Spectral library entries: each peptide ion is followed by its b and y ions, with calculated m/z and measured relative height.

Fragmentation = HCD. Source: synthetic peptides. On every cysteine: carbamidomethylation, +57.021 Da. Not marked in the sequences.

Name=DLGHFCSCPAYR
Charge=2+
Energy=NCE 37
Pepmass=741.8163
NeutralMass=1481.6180
175.119 Th, 236 y1
229.118 Th, 81 b2
338.182 Th, 53 y2
409.219 Th, 43 y3
423.199 Th, 204 b4
506.272 Th, 179 y4
570.267 Th, 64 b5
599.250 Th, 120 y9^2
627.761 Th, 50 y10^2
666.303 Th, 108 y5
753.335 Th, 244 y6
913.365 Th, 703 y7
1060.434 Th, 999 y8
1254.514 Th, 45 y10

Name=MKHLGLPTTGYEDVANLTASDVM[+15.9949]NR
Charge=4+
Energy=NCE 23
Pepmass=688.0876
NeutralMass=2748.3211
175.119 Th, 13 y1
268.136 Th, 13 y4^2
289.162 Th, 34 y2
325.650 Th, 14 y5^2
340.699 Th, 21 b6^2
369.166 Th, 97 y6^2
404.685 Th, 80 y7^2
436.197 Th, 108 y3
439.749 Th, 24 b8^2
455.208 Th, 75 y8^2
481.903 Th, 15 b13^3
490.273 Th, 51 b9^2
510.286 Th, 33 b4
511.750 Th, 39 y9^2
514.926 Th, 18 b14^3
518.784 Th, 44 b10^2
535.266 Th, 180 y4
538.605 Th, 50 b15^3
568.772 Th, 16 y10^2
576.619 Th, 71 b16^3
600.316 Th, 93 b11^2
604.290 Th, 12 y11^2
614.314 Th, 100 b17^3
647.996 Th, 147 b18^3
650.293 Th, 270 y5
664.837 Th, 70 b12^2
680.391 Th, 104 b6
700.686 Th, 21 b20^3
722.350 Th, 193 b13^2
737.325 Th, 708 y6
771.885 Th, 321 b14^2
807.403 Th, 426 b15^2
808.362 Th, 733 y7
864.425 Th, 999 b16^2
873.434 Th, 24 y24^3
909.409 Th, 427 y8
920.967 Th, 385 b17^2
971.491 Th, 135 b18^2
1007.009 Th, 54 b19^2
1022.494 Th, 45 y9
1036.561 Th, 17 b10
1108.039 Th, 32 b21^2
1136.536 Th, 19 y10

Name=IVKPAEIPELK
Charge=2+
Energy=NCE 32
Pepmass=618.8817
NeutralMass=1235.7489
147.113 Th, 96 y1
213.160 Th, 128 b2
260.197 Th, 239 y2
341.255 Th, 15 b3
376.239 Th, 2 b7^2
389.239 Th, 12 y3
438.307 Th, 12 b4
448.758 Th, 189 y8^2
486.292 Th, 760 y4
512.805 Th, 473 y9^2
562.340 Th, 16 y10^2
599.376 Th, 106 y5
638.387 Th, 10 b6
728.419 Th, 56 y6
751.471 Th, 26 b7
799.456 Th, 91 y7
896.509 Th, 999 y8
977.567 Th, 29 b9
1024.604 Th, 130 y9
1090.651 Th, 4 b10
1123.672 Th, 11 y10

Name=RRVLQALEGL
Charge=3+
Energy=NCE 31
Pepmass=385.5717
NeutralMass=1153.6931
132.102 Th, 720 y1
157.108 Th, 32 b2^2
189.123 Th, 364 y2
263.185 Th, 37 b4^2
327.214 Th, 505 b5^2
362.732 Th, 999 b6^2
419.275 Th, 610 b7^2
483.796 Th, 705 b8^2
512.307 Th, 509 b9^2
653.421 Th, 92 b5
724.458 Th, 161 b6
837.542 Th, 33 b7

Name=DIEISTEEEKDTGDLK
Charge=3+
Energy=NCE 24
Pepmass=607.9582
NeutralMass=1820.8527
147.113 Th, 21 y1
229.118 Th, 254 b2
260.197 Th, 98 y2
358.161 Th, 146 b3
375.224 Th, 2 y3
388.711 Th, 2 y7^2
432.245 Th, 6 y4
453.232 Th, 6 y8^2
471.245 Th, 18 b4
517.754 Th, 10 y9^2
533.293 Th, 32 y5
558.277 Th, 5 b5
582.275 Th, 27 y10^2
632.799 Th, 73 y11^2
648.320 Th, 16 y6
676.315 Th, 451 y12^2
732.857 Th, 403 y13^2
776.415 Th, 9 y7
788.367 Th, 154 b7
797.378 Th, 999 y14^2
853.920 Th, 5 y15^2
905.457 Th, 9 y8
1034.500 Th, 9 y9
1163.543 Th, 7 y10
1264.590 Th, 5 y11
1351.622 Th, 10 y12
1447.643 Th, 3 b13

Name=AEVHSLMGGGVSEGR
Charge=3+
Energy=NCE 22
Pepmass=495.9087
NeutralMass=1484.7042
201.087 Th, 20 b2
224.611 Th, 66 y4^2
232.140 Th, 71 y2
274.145 Th, 73 y5^2
302.656 Th, 37 y6^2
319.169 Th, 11 b6^2
331.167 Th, 35 y7^2
359.678 Th, 54 y8^2
361.183 Th, 90 y3
384.689 Th, 19 b7^2
413.200 Th, 15 b8^2
425.198 Th, 51 y9^2
437.214 Th, 17 b4
441.711 Th, 26 b9^2
448.215 Th, 999 y4
470.221 Th, 112 b10^2
519.755 Th, 54 b11^2
524.246 Th, 24 b5
547.283 Th, 76 y5
563.271 Th, 25 b12^2
593.785 Th, 10 y12^2
604.305 Th, 83 y6
637.330 Th, 106 b6
643.320 Th, 49 y13^2
661.326 Th, 68 y7
707.841 Th, 7 y14^2
718.348 Th, 234 y8
768.371 Th, 125 b7
825.392 Th, 65 b8
849.388 Th, 16 y9
882.414 Th, 65 b9
939.435 Th, 419 b10
1038.504 Th, 33 b11

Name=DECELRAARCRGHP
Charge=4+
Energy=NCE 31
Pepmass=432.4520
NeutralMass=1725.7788
116.071 Th, 352 y1
245.077 Th, 93 b2
360.858 Th, 22 y9^3
398.553 Th, 157 y10^3
441.567 Th, 186 y11^3
462.733 Th, 21 y8^2
492.226 Th, 18 b12^3
494.910 Th, 999 y12^3
537.925 Th, 284 y13^3

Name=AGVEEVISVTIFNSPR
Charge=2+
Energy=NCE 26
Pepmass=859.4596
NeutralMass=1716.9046
175.119 Th, 18 y1
228.134 Th, 42 b3
272.172 Th, 83 y2
357.177 Th, 89 b4
359.204 Th, 52 y3
473.247 Th, 67 y4
486.219 Th, 220 b5
585.288 Th, 378 b6
620.315 Th, 228 y5
698.372 Th, 211 b7
733.399 Th, 122 y6
785.404 Th, 185 b8
834.447 Th, 663 y7
884.472 Th, 121 b9
933.515 Th, 685 y8
985.520 Th, 33 b10
1020.547 Th, 999 y9
1133.631 Th, 680 y10
1232.700 Th, 195 y11
1361.742 Th, 109 y12
1490.785 Th, 53 y13

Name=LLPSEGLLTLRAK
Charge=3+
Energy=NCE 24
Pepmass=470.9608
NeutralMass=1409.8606
147.113 Th, 2 y1
227.175 Th, 104 b2
374.251 Th, 8 y3
436.290 Th, 5 y8^2
487.335 Th, 11 y4
500.811 Th, 16 y9^2
544.327 Th, 44 y10^2
588.383 Th, 34 y5
592.854 Th, 999 y11^2
597.324 Th, 9 b6
649.396 Th, 23 y12^2
701.467 Th, 29 y6
814.551 Th, 6 y7
871.572 Th, 19 y8
1000.615 Th, 9 y9
1087.647 Th, 14 y10

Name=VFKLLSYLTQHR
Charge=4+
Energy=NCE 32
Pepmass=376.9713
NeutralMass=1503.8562
156.593 Th, 28 y2^2
175.119 Th, 293 y1
247.144 Th, 37 b2
271.146 Th, 103 y4^2
312.178 Th, 275 y2
327.688 Th, 121 y5^2
375.239 Th, 17 b3
409.219 Th, 68 y6^2
440.236 Th, 337 y3
452.735 Th, 117 y7^2
488.323 Th, 67 b4
509.277 Th, 70 y8^2
541.284 Th, 999 y4
565.819 Th, 28 y9^2
601.407 Th, 8 b5
629.867 Th, 25 y10^2
654.368 Th, 469 y5
817.432 Th, 145 y6
904.464 Th, 395 y7
1017.548 Th, 63 y8
1130.632 Th, 10 y9

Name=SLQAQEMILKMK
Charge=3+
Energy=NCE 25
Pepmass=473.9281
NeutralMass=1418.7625
147.113 Th, 55 y1
201.123 Th, 340 b2
203.628 Th, 2 y3^2
260.170 Th, 7 y4^2
278.153 Th, 76 y2
316.712 Th, 15 y5^2
329.182 Th, 56 b3
382.232 Th, 29 y6^2
400.219 Th, 20 b4
406.248 Th, 68 y3
446.753 Th, 22 y7^2
510.783 Th, 75 y8^2
519.332 Th, 135 y4
528.278 Th, 18 b5
546.301 Th, 580 y9^2
610.331 Th, 999 y10^2
632.416 Th, 95 y5
657.320 Th, 30 b6
666.873 Th, 48 y11^2
763.457 Th, 68 y6
788.361 Th, 10 b7
892.499 Th, 88 y7
901.445 Th, 2 b8
1014.529 Th, 2 b9
1020.558 Th, 41 y8
1091.595 Th, 12 y9

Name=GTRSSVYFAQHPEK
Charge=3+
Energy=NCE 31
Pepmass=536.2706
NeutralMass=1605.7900
147.113 Th, 158 y1
159.076 Th, 11 b2
187.108 Th, 9 y3^2
255.637 Th, 30 y4^2
276.155 Th, 46 y2
294.659 Th, 23 b6^2
315.178 Th, 14 b3
355.185 Th, 102 y6^2
373.208 Th, 494 y3
376.190 Th, 46 b7^2
428.719 Th, 193 y7^2
449.725 Th, 43 b8^2
485.243 Th, 67 b9^2
489.242 Th, 181 b5
510.267 Th, 329 y4
588.310 Th, 999 b6
603.301 Th, 20 y10^2
617.802 Th, 93 b11^2
638.326 Th, 195 y5
666.328 Th, 19 b12^2
709.363 Th, 690 y6
730.849 Th, 84 b13^2
751.373 Th, 799 b7
856.431 Th, 500 y7
898.442 Th, 148 b8
969.479 Th, 75 b9
1019.495 Th, 108 y8
1097.537 Th, 131 b10